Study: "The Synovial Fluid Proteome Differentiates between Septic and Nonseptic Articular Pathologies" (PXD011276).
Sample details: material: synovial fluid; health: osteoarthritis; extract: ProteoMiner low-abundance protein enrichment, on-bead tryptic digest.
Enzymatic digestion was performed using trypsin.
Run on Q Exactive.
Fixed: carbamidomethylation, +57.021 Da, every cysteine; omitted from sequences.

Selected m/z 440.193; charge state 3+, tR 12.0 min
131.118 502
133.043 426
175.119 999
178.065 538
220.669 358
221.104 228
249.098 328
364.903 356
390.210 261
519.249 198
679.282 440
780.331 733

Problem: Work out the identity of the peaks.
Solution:
  133.043 imm(C(cam))
  175.119 y1
  390.210 y3
  519.249 y4
  679.282 y5
  780.331 y6

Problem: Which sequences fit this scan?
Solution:
1) LCQHTCENTR, 99%

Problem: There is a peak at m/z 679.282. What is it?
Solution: The peak at m/z 679.282 is assigned to y5, which represents the last 5 residues (CENTR), charge 1+.

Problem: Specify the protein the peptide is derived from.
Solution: Fibulin-2 (FBLN2, F6YCN2), residues 958 to 967.